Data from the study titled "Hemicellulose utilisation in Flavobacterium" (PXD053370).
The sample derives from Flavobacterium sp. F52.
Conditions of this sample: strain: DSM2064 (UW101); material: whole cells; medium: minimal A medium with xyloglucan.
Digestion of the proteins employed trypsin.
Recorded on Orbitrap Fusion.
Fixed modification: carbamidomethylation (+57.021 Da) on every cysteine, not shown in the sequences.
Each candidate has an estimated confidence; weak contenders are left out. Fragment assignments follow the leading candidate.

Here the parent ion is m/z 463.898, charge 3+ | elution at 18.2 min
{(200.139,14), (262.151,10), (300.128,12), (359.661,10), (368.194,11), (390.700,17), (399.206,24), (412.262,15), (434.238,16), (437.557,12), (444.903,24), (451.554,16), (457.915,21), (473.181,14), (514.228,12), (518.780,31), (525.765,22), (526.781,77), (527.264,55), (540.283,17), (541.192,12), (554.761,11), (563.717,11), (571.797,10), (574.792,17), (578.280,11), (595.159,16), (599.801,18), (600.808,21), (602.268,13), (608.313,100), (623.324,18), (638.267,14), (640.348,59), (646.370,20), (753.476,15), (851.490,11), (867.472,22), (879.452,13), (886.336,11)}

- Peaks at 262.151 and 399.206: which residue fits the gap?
  The two peaks differ by 137.055; this matches histidine (H), residue mass 137.059.

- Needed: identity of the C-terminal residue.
  Arginine (R).

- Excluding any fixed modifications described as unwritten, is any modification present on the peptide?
  No, there is none to report.

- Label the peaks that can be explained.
  y2: 262.151
internal-GQN: 300.128
y3: 399.206
y7(2+): 434.238
y9(2+): 526.781
y4: 527.264
y10-17(2+): 599.801
y10(2+): 608.313
y5-17: 623.324
y5: 640.348
y7: 867.472

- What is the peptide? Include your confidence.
  1. SSYGQNLLQHSR [99%]

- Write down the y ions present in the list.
  y2, y3, y4, y5, y7, y9 and y10.

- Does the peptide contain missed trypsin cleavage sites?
  Zero.

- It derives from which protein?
  Ribonuclease Y (rny, A0AA94JNM3, Flavobacterium columnare), residues 330 to 341 (shared; other genes: 1).

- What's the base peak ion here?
  The peak at m/z 608.313 belongs to y10(2+), i.e. the last 10 residues (YGQNLLQHSR), charge 2+.